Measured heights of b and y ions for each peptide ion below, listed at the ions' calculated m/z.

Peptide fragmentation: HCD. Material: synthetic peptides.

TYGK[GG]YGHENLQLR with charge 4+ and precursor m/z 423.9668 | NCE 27
175.119 28 y_1
265.118 31 b_2
265.176 3 y_4²⁺
288.203 80 y_2
416.262 55 y_3
455.249 20 y_7²⁺
457.909 62 y_10³⁺
461.214 3 b_7²⁺
476.916 39 y_11³⁺
483.759 27 y_8²⁺
506.916 12 b_12³⁺
525.736 5 b_8²⁺
529.346 11 y_4
531.271 23 y_12³⁺
565.291 100 y_9²⁺
582.757 10 b_9²⁺
639.299 6 b_10²⁺
643.389 26 y_5
686.360 41 y_10²⁺
714.871 16 y_11²⁺
772.431 24 y_6
909.490 6 y_7
966.512 5 y_8

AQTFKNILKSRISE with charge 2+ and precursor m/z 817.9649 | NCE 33
200.103 64 b_2
301.151 44 b_3
591.310 45 y_5
594.359 19 y_10²⁺
644.380 7 b_11²⁺
667.893 23 y_11²⁺
690.357 16 b_6
718.417 37 y_12²⁺
719.405 41 y_6
782.446 9 y_13²⁺
803.441 11 b_7
832.489 78 y_7
945.573 48 y_8
1059.616 100 y_9
1187.711 44 y_10
1334.779 24 y_11
1435.827 32 y_12

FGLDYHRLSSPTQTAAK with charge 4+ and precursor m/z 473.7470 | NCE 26
147.113 24 y_1
195.621 3 y_4²⁺
205.097 23 b_2
218.150 27 y_2
259.650 2 y_5²⁺
289.187 23 y_3
318.181 2 b_3
358.701 13 y_7²⁺
367.169 1 b_6²⁺
390.235 89 y_4
392.865 14 b_10³⁺
425.216 2 b_11³⁺
433.208 14 b_4
445.219 3 b_7²⁺
458.898 12 b_12³⁺
487.260 17 y_13³⁺
501.761 7 b_8²⁺
502.275 10 y_10²⁺
518.293 60 y_5
525.602 4 y_14³⁺
545.277 12 b_9²⁺
563.297 19 y_15³⁺
582.304 49 y_16³⁺
588.793 100 b_10²⁺
619.341 20 y_6
637.320 7 b_11²⁺
648.855 7 y_12²⁺
687.844 34 b_12²⁺
716.394 7 y_7
730.386 5 y_13²⁺
733.330 2 b_6
751.873 9 b_13²⁺
787.900 12 y_14²⁺
1002.516 2 b_8

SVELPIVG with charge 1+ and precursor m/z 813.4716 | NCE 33
175.108 10 y_2
187.108 55 b_2
288.192 6 y_3
316.150 100 b_3
385.245 85 y_4
429.234 18 b_4
498.329 8 y_5
526.287 22 b_5
639.371 7 b_6
738.440 3 b_7